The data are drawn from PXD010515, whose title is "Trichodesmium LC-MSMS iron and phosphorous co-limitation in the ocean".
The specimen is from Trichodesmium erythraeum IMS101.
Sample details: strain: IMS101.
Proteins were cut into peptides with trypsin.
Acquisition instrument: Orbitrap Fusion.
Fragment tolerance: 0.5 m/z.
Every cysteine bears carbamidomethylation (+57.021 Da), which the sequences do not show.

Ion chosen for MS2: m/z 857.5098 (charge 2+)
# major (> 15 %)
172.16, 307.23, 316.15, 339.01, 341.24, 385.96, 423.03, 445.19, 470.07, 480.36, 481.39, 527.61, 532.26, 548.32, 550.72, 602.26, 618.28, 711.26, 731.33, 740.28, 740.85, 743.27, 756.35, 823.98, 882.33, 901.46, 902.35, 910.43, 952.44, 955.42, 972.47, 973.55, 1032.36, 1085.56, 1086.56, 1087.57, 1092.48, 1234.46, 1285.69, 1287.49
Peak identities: y6 (618.28); y7 +L (731.33); y8++ +L (423.03); y9 +G (901.46); y10 +A (972.47); y11 +L (1085.56); y13 +SI (1285.69); y15++ +LL (756.35); b3 +TTL (316.15); y9 M+1 (902.35); y10 M+1 (973.55); y11 M+1 (1086.56)
Top hit: TTLLSILAGLLTPTSGR
Est. probability: 0.99
Mods: none
Molecular formula: C76H136N20O24
Calculated monoisotopic mass: 1713.0036 Da
Matched intensity: 38%
Backbone bonds with an ion: 9 of 16
Taxon: Trichodesmium erythraeum